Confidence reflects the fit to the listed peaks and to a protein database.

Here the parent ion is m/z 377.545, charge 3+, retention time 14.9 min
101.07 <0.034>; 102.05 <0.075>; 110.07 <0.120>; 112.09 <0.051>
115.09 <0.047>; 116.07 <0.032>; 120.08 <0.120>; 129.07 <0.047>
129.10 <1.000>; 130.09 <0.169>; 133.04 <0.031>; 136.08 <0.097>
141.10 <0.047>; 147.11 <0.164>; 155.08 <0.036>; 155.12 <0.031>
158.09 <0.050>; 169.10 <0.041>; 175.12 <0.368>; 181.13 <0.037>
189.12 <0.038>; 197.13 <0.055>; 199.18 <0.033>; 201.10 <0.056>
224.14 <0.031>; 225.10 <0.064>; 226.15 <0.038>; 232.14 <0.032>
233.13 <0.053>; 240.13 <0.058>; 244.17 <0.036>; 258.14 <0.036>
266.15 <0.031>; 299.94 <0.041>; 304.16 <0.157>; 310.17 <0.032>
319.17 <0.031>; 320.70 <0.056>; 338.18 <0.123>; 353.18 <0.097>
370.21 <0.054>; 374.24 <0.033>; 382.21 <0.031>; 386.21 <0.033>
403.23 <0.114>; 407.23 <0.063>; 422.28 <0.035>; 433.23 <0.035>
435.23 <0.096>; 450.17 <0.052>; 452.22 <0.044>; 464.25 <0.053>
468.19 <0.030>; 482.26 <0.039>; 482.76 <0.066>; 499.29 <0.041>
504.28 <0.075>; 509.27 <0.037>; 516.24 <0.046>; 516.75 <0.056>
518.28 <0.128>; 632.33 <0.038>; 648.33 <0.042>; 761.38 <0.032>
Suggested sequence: QLKEQTVER, high, 99%
Mods: none | Bond coverage: 6 of 8 | Order not fixed by the main ion series: Q1-K3
Peak identities: 175.12 is y1 | 304.16 is y2 | 403.23 is y3 | 102.05 is imm(E) | 504.28 is y4 | 112.09 is imm(R-NH3) | 158.09 is y1-NH3 | 499.29 is b4 | 482.26 is b4-NH3 | 632.33 is y5 | 101.07 is a1 | 386.21 is y3-NH3 | 761.38 is y6 | 224.14 is b2-H2O

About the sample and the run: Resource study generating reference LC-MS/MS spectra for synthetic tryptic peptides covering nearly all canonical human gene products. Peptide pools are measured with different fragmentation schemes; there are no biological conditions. Sample details: run type: standard. Fragmented using HCD. Source: synthetic peptides.